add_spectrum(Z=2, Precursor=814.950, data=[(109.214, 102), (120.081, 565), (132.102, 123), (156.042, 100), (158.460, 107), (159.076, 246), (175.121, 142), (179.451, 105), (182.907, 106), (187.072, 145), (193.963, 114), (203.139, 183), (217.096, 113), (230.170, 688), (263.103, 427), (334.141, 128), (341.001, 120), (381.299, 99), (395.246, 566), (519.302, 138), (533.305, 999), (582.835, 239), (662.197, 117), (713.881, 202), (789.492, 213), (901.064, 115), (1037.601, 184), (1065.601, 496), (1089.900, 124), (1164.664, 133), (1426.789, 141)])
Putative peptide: [+229.1629]-K[+229.1629]SDFEVFDAL
Assignment confidence: firm, 99%
Competing matches: none found
Elemental formula: C70[13C]8H119N13[15N]2O22
Theoretical neutral mass: 1627.8863 Da
Bonds covered: 5 of 9
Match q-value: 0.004
Cleavage: one end was not made by the enzyme
Order not fixed by the main ion series: K1-D3, F4-E5, F7-D8
Labelled peaks: 120.08 = immonium F | 132.10 = y1 | 159.08 = int(DA-28) | 187.07 = int(DA) | 203.14 = y2 | 230.17 = tag ion | 263.10 = int(DF) | 334.14 = int(FDA) | 533.31 = b5^2 | 582.84 = b6^2 | 713.88 = b8^2 | 789.49 = b3 | 1037.60 = a5 | 1065.60 = b5 | 1164.66 = b6 | 1426.79 = b8

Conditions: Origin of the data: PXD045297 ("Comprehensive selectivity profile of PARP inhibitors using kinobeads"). Sample source (organism): Homo sapiens. Recorded for this sample: material: lysate mix of HEK293, K-562, HepG2 cells and placenta; method: kinobeads pull-down, TMT labelled. The peptides come from proteins digested with trypsin.